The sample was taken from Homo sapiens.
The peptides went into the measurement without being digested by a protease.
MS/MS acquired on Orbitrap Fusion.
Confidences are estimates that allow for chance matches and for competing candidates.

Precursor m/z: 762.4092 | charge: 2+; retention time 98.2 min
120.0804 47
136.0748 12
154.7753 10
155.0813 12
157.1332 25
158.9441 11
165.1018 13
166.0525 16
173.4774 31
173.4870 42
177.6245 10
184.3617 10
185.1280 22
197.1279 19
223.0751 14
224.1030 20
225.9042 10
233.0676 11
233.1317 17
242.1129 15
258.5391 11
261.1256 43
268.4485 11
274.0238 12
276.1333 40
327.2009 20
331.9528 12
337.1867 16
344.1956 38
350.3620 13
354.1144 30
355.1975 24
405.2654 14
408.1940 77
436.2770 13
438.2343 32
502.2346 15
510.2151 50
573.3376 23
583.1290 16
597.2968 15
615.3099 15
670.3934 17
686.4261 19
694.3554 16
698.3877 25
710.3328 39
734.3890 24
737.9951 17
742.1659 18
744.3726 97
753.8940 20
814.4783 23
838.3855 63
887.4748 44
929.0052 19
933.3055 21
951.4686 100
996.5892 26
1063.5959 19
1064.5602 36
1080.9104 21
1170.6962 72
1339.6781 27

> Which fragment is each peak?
{"y(1)": 166.0525, "y(2)": 223.0751, "y(3)": 354.1144, "y(4)": 510.2151, "y(6)": 710.3328, "y(7)": 838.3855, "y(8)": 951.4686, "y(9)": 1064.5602, "y(11)": 1339.6781, "b(2)": 185.1280, "b(5)": 573.3376, "b(6)": 686.4261, "b(7)": 814.4783, "b(10)": 1170.6962, "y(8)-CH4SO": 887.4748, "b(9)-H2O": 996.5892, "a(2)": 157.1332, "precursor-NH3^2": 753.8940, "F immonium": 120.0804}

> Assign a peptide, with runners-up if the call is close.
AIFQIIQSIRMGM[Oxidation]
Probability: 95%